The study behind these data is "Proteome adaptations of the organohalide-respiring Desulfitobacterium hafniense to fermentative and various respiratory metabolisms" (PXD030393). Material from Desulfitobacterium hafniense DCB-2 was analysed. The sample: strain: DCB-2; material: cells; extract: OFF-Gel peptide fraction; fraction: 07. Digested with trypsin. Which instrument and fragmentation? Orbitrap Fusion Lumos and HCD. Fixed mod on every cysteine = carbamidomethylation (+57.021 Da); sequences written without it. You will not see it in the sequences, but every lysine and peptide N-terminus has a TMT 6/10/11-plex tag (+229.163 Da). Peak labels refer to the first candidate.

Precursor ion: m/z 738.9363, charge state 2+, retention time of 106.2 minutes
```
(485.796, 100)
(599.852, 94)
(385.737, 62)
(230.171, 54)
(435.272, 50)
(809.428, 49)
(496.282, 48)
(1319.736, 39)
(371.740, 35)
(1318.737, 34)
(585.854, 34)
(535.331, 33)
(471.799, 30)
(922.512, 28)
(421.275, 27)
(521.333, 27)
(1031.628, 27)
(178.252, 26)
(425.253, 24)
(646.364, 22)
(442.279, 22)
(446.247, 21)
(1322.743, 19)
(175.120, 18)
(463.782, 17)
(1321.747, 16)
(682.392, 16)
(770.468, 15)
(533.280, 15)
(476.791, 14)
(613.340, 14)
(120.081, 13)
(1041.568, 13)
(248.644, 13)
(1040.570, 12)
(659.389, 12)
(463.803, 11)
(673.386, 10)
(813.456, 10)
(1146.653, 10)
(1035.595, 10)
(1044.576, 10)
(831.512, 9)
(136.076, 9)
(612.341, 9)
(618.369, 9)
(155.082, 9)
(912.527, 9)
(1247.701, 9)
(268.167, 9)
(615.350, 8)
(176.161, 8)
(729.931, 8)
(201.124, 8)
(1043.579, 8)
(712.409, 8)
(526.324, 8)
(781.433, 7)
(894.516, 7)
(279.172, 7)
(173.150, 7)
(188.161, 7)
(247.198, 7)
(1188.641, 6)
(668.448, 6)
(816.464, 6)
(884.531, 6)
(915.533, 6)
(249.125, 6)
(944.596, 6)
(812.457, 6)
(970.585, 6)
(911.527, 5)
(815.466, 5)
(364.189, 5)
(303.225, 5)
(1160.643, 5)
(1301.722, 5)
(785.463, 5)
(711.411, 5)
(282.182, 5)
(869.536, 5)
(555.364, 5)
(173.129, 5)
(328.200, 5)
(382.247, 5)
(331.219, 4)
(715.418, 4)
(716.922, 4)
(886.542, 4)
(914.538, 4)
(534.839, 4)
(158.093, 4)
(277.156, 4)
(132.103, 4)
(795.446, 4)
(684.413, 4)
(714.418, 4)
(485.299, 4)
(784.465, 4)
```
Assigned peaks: y1 = 175.12, y4 = 442.28, y5 = 555.36, y6 = 668.45, y7 = 831.51, y8 = 944.60, y9 = 1031.63, y10 = 1146.65, b1 = 331.22, b2 = 446.25, b3 = 533.28, b4 = 646.36, b5 = 809.43, b6 = 922.51, b7 = 1035.60, y1-17 = 158.09, y3-17 = 328.20, y4-17 = 425.25, a1 = 303.23, a4 = 618.37, a5 = 781.43, a6 = 894.52, precursor-18^2 = 729.93, int IPG = 268.17, int SLY = 364.19, imm(Y) = 136.08, whole tag = 230.17
Candidate sequences:
1) TDSLYLIPGLR [confident]
Mods: only the fixed ones; Molecular formula: C65[13C]4H114N15[15N]O19; Monoisotopic mass: 1475.8551 Da; Precursor mass error: +2.0 ppm; Share of listed intensity explained: 26%; Taxon: Desulfitobacterium hafniense; Precursor neutral mass: 1475.858 Da